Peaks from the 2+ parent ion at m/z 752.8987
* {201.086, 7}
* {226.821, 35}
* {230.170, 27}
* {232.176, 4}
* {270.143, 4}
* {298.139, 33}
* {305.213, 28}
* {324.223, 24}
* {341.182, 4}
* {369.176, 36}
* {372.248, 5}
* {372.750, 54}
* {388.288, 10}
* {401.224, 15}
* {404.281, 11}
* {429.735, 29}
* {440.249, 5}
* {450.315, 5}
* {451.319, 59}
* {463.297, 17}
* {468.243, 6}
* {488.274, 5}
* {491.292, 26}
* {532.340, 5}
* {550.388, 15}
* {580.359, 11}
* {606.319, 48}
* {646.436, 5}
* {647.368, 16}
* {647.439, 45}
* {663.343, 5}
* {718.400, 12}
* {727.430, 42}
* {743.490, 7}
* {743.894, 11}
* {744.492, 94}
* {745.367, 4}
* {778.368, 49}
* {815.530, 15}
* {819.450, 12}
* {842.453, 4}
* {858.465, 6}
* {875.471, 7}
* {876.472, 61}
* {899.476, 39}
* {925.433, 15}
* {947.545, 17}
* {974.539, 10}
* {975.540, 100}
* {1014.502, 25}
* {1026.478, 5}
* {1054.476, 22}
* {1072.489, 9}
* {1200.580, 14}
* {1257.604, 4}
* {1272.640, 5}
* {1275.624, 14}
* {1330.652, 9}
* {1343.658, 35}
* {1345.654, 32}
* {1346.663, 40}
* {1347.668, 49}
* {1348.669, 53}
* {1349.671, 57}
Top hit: (tmtpro)-WDGDFEK(tmtpro), probability 99%
PTMs: a TMTpro tag on the N-terminus and a TMTpro tag on K7; Chemical formula: C57[13C]14H103N11[15N]4O20; Mass error: -1.8 ppm; Matched intensity: 28%; Cleavages seen: 6 of 6; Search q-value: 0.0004; From protein: Trigger factor (tig, Q6MH01); Location: 340-346; Organism: Bdellovibrio bacteriovorus; Residues whose order the peaks leave open: none
Ion assignments: 305.213 -> intact tag | 451.319 -> y1 | 463.297 -> a1 | 491.292 -> b1 | 580.359 -> y2 | 606.319 -> b2 | 663.343 -> b3 | 727.430 -> y3 | 743.894 -> precursor-H2O(2+) | 778.368 -> b4 | 842.453 -> y4 | 899.476 -> y5 | 925.433 -> b5 | 1014.502 -> y6 | 1026.478 -> a6 | 1054.476 -> b6
Apparently also in the isolation window: (tmtpro)-VQDATGVPAEAVAPPVK(tmtpro) [z=3] - 532.340 -> b2 | 550.388 -> y2 | 647.368 -> b3 | 647.439 -> y3 | 718.400 -> b4 | 744.492 -> y4 | 815.530 -> y5 | 819.450 -> b5 | 876.472 -> b6 | 975.540 -> b7

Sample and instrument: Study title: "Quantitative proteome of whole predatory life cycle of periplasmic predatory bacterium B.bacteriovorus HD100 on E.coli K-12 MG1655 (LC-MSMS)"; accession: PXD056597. The origin of the sample is Bdellovibrio bacteriovorus HD100. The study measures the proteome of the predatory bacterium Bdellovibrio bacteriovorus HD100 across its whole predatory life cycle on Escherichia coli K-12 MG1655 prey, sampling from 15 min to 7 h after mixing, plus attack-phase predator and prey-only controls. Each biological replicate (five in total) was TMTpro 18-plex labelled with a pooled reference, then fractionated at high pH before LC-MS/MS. Recorded for this sample: strain: HD100 and K-12 MG1655; material: cell pellet; genotype: wild type; medium: Ca/HEPES buffer. The protease here was trypsin. Acquisition was done on Orbitrap Fusion Lumos.